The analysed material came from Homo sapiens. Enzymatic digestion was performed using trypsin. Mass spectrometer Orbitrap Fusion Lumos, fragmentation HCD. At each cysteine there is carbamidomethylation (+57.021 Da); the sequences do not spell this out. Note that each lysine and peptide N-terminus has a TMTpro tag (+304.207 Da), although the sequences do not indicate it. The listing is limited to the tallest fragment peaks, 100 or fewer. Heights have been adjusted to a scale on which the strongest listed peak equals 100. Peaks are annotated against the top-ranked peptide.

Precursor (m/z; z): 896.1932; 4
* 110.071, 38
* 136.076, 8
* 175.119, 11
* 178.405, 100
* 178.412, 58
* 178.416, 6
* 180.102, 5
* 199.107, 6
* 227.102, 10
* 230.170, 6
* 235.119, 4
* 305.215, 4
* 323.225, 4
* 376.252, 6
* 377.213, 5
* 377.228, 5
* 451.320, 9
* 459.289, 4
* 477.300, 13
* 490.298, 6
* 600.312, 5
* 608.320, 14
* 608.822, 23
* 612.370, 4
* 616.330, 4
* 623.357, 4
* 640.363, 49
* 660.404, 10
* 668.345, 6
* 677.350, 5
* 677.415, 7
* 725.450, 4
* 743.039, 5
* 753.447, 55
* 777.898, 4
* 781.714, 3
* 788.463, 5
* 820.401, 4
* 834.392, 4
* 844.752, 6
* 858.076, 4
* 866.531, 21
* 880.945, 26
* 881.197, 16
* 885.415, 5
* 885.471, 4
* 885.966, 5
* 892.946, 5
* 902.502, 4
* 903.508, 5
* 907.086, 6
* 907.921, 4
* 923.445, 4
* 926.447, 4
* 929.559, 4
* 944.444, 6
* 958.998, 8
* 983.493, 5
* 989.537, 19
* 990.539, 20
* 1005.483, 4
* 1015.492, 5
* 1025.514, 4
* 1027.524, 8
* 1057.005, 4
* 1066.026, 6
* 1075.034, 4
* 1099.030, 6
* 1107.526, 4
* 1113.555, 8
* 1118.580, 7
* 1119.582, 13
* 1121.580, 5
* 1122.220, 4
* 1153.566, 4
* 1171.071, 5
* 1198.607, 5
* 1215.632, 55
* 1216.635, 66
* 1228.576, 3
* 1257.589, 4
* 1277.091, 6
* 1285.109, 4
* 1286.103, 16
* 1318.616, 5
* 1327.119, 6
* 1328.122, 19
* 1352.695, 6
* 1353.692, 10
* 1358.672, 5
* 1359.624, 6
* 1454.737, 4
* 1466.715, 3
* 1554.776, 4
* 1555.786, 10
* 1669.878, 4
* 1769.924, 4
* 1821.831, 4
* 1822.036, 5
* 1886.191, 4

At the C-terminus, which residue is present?
R (arginine).

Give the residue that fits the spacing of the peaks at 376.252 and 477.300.
The interval measures 101.048 and matches threonine (T), residue mass 101.048.

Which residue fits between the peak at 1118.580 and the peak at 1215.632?
The interval measures 97.052 and matches proline (P), residue mass 97.053.

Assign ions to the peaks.
y1 at 175.119, y3 at 377.213, y4 at 490.298, y6 at 660.404, y7 at 788.463, y8 at 902.502, y9 at 989.537, y10 at 1118.580, y11 at 1215.632, y11++ at 608.320, y12 at 1352.695, y14 at 1554.776, y14++ at 777.898, y24++ at 1285.109, b1 at 376.252, b2 at 477.300, b3 at 640.363, b4 at 753.447, b5 at 866.531, y8-NH3 at 885.471, y11-NH3 at 1198.607, b2-H2O at 459.289, b16-H2O++ at 1005.483, a3 at 612.370, a4 at 725.450, H immonium at 110.071, Y immonium at 136.076, intact tag at 305.215, y9 M+1 at 990.539, y11 M+1 at 1216.635

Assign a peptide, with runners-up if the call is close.
ATYLIM[Oxidation]GGDDGDHFTITTHPESNQGILTTR, probability 0.99

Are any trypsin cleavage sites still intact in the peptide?
None were missed.

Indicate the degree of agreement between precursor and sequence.
Error in ppm: +0.2 (calculated m/z 896.1930).

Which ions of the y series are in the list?
y1, y3, y4, y6, y7, y8, y9, y10, y11, y12, y14 and y24.